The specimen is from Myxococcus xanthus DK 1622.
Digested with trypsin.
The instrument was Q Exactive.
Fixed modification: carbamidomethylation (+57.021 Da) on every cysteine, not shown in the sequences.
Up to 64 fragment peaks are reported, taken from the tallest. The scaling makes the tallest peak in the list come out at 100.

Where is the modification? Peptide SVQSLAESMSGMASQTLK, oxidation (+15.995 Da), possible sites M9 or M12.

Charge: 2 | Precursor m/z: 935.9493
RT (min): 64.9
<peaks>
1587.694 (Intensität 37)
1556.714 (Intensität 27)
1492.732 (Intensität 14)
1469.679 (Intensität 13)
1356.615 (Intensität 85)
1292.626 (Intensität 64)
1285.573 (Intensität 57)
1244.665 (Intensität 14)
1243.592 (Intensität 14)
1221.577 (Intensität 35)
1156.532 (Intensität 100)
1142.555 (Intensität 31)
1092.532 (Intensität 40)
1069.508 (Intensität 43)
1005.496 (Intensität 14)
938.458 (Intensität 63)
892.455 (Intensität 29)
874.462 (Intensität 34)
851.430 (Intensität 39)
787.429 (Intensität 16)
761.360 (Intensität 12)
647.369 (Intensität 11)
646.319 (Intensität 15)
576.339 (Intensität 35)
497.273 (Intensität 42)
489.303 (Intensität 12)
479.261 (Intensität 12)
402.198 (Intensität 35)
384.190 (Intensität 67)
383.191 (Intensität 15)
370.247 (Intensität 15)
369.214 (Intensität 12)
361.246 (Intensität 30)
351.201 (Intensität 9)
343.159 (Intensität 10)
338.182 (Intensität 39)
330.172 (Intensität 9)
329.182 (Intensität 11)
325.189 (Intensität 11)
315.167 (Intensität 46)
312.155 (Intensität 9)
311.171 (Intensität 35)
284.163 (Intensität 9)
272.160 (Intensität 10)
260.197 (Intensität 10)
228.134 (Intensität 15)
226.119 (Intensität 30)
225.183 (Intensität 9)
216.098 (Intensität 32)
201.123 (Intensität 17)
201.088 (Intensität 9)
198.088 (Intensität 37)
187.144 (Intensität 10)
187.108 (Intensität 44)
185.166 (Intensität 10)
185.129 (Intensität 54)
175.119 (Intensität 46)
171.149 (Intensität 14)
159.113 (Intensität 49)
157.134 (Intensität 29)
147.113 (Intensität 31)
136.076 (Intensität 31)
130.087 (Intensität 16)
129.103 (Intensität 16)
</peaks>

What is seen for y8 at 851.430 and y9 at 938.458 fits M12 and does not fit M9. The modification is on M12: SVQSLAESMSGM[Oxidation]ASQTLK.

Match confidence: 0.99
Peaks accounted for: {"1156.532": "y11", "1356.615": "y13", "384.190": "b4-18", "938.458": "y9", "1285.573": "y12", "185.129": "internal LA", "159.113": "a2", "315.167": "b3", "187.108": "b2", "1069.508": "y10", "497.273": "b5-18", "1092.532": "y11-64", "851.430": "y8", "198.088": "internal QS-18", "311.171": "internal QSL-18", "576.339": "y5", "1221.577": "y12-64", "402.198": "b4", "874.462": "y9-64", "216.098": "internal QS", "147.113": "y1", "361.246": "y3", "157.134": "internal LA-28", "1556.714": "y15", "201.123": "internal SL", "129.103": "y1-18", "787.429": "y8-64", "130.087": "y1-17", "228.134": "internal VQ", "1492.732": "y15-64", "1469.679": "y14", "489.303": "y4", "647.369": "y6", "329.182": "internal QSL", "260.197": "y2", "272.160": "internal SLA", "201.088": "internal AE"}